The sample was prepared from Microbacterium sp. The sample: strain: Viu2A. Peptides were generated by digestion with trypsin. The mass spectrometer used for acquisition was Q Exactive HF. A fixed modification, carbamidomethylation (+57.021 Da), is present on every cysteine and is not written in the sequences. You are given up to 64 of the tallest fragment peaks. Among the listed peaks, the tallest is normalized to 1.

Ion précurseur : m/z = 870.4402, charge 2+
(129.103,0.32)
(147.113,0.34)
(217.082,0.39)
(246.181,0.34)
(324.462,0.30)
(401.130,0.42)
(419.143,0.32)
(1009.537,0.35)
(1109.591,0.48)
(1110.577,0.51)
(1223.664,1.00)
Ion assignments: 147.11 is y1 +K | 246.18 is y2 +V | 1109.59 is y9 | 419.14 is b4 | 129.10 is y1-H2O | 401.13 is b4-H2O
Call: DSSEVLTYIKENDVK [90%]
Molecular formula: C75H122N18O29
Theoretical neutral mass: 1738.8625 Da
Error: +1.9 ppm
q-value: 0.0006
Source protein: Type I glutamate--ammonia ligase (glnA, A0ACD4BAB0)
Protein positions: 4-18
Precursor neutral mass: 1738.866 Da
Residues whose order the peaks leave open: D1-E4, V5-L6, T7-D13